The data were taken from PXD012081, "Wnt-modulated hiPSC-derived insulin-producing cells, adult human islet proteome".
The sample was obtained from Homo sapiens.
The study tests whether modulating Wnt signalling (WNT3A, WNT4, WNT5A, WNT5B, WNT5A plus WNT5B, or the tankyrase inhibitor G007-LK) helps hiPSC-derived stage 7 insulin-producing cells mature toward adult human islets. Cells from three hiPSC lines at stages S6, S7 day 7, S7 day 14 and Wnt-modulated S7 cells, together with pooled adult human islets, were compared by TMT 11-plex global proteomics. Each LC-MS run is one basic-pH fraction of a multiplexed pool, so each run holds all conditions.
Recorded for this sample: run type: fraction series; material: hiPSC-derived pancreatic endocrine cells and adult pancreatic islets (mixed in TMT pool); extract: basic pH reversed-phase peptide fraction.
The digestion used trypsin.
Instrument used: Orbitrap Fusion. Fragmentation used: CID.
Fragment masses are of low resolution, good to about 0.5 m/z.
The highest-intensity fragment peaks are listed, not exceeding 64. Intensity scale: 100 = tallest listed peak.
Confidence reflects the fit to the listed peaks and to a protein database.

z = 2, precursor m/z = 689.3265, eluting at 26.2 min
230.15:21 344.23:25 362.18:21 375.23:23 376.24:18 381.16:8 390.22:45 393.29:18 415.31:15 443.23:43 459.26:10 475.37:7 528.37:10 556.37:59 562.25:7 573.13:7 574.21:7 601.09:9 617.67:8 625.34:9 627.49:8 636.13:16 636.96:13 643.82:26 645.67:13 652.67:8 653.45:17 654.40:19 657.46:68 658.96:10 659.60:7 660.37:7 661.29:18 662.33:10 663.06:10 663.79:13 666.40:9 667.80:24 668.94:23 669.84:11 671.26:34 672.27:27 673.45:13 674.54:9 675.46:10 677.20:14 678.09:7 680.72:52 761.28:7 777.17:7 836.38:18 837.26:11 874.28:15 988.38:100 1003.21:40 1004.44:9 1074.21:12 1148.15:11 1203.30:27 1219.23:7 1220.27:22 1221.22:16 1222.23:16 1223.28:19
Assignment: [+229.1629]-C[+57.0215]PNC[+57.0215]LEAER [0.99]
Modifications: a TMT 6/10/11-plex tag on the N-terminus, carbamidomethylation on C1 and carbamidomethylation on C4
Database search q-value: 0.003
Protein: Transcription factor Sp6 (SP6, Q3SY56)
Position in protein: 230-238
Taxon: Homo sapiens
Observed mass: 1376.638 Da
Stretches of unproven order: P2-N3, A7-E8
Assigned peaks: a1 at 362.18, y3 at 375.23, b1 at 390.22, a2 at 459.26, a3 at 573.13, b3 at 601.09, p-H2O 2+ at 680.72, b4 at 761.28, y6 at 777.17, b5 at 874.28, y8 at 988.38, b6 at 1003.21, b8 at 1203.30